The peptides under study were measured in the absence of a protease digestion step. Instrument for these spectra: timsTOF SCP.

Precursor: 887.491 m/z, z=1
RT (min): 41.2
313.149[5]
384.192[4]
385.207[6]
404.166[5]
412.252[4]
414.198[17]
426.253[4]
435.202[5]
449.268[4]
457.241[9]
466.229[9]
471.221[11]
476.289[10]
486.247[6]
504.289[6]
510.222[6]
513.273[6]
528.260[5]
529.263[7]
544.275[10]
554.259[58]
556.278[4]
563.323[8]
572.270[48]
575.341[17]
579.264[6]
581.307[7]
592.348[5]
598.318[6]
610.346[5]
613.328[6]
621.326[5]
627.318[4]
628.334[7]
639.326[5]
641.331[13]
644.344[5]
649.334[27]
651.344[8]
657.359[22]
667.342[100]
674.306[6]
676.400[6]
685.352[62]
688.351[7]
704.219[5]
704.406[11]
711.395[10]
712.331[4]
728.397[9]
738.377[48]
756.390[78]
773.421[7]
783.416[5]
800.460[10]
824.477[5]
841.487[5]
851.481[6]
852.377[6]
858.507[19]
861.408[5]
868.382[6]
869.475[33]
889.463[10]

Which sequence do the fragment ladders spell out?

The neutral mass of the precursor (m/z 887.491, 1+) is 886.484 Da.

We read the b series from the N-terminus, starting from a proton (1.007):
b 313.149: +312.142 = a stretch of undetermined residues
b 414.198: +101.049 = T
b 471.221: +57.023 = G
b 572.270: +101.049 = T
b 685.352: +113.082 = L/I
b 756.390: +71.038 = A
From the last b ion to the whole peptide (MH+ - H2O): 113.09 = L/I

Putting the steps together: (312.142 Da)TGTLAL. This is not a full sequence. L stands for leucine or isoleucine, which have the same mass.

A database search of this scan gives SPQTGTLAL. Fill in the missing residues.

312.142 Da is SPQ, whose residues add up to 312.143.
Peptide mass: 886.476 Da (calculated).

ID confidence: almost certain
Peaks accounted for:
- b3, 313.149
- internal PQTG, 384.192
- b4, 414.198
- b5, 471.221
- a6, 544.275
- b6-H2O, 554.259
- b6, 572.270
- y6, 575.341
- internal PQTGTL, 598.318
- a7, 657.359
- b7-H2O, 667.342
- b7, 685.352
- a8, 728.397
- b8-H2O, 738.377
- b8, 756.390
- y8-NH3, 783.416
- y8, 800.460
- prec-H2O, 869.475